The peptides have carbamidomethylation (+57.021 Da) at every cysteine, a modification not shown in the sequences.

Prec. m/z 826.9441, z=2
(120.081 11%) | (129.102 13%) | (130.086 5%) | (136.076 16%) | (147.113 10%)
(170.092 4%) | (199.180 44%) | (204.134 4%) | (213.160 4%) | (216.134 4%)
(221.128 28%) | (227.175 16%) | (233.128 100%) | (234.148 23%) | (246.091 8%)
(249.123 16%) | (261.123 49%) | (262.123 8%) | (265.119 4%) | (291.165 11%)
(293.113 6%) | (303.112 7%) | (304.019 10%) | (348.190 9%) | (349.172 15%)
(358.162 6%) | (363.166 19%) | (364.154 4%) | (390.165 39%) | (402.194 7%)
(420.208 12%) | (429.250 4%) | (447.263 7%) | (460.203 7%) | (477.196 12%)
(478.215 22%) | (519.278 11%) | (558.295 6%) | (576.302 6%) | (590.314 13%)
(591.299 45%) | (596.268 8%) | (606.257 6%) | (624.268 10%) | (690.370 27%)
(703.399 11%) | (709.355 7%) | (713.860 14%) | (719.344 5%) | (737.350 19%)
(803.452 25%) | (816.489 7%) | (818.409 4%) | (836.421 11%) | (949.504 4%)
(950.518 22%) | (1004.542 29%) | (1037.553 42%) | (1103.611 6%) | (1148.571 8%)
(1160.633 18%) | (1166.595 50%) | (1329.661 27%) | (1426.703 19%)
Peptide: ILPYESFLVLEDSK [near certain, 99%]
Modifications: none | Theoretical neutral mass: 1651.8709 Da | Mass error: +1.7 ppm | Explained intensity: 72% | From protein: Uncharacterized protein (HCBAA847_1551, A0AAI8MNJ4) | Protein's organism: Helicobacter cinaedi | Order not shown by the fragments: none
Identified fragments:
(120.081 11%) F immonium | (129.102 13%) y1-H2O | (130.086 5%) y1-NH3 | (136.076 16%) Y immonium | (147.113 10%) y1
(170.092 4%) ? | (199.180 44%) a2 | (204.134 4%) ? | (213.160 4%) internal-LV | (216.134 4%) y2-H2O
(221.128 28%) ? | (227.175 16%) b2 | (233.128 100%) internal-PY-CO | (234.148 23%) y2 | (246.091 8%) ?
(249.123 16%) ? | (261.123 49%) internal-PY | (262.123 8%) ? | (265.119 4%) internal-YE-CO | (291.165 11%) ?
(293.113 6%) internal-YE | (303.112 7%) ? | (304.019 10%) ? | (348.190 9%) internal-SFL | (349.172 15%) y3
(358.162 6%) internal-LED | (363.166 19%) ? | (364.154 4%) internal-ESF | (390.165 39%) internal-PYE | (402.194 7%) ?
(420.208 12%) ? | (429.250 4%) ? | (447.263 7%) internal-SFLV | (460.203 7%) y4-H2O | (477.196 12%) internal-PYES
(478.215 22%) y4 | (519.278 11%) y9++ | (558.295 6%) ? | (576.302 6%) ? | (590.314 13%) ?
(591.299 45%) y5 | (596.268 8%) ? | (606.257 6%) ? | (624.268 10%) internal-PYESF | (690.370 27%) y6
(703.399 11%) ? | (709.355 7%) ? | (713.860 14%) y12++ | (719.344 5%) ? | (737.350 19%) internal-PYESFL
(803.452 25%) y7 | (816.489 7%) ? | (818.409 4%) ? | (836.421 11%) ? | (949.504 4%) ?
(950.518 22%) y8 | (1004.542 29%) ? | (1037.553 42%) y9 | (1103.611 6%) ? | (1148.571 8%) ?
(1160.633 18%) ? | (1166.595 50%) y10 | (1329.661 27%) y11 | (1426.703 19%) y12

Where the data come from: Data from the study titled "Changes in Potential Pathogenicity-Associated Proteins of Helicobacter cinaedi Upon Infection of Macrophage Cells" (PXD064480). The analysed material came from Helicobacter cinaedi CCUG 18818 = ATCC BAA-847. Recorded for this sample: strain: ATCC BAA-847. Protease: trypsin. Instrument | Q Exactive HF.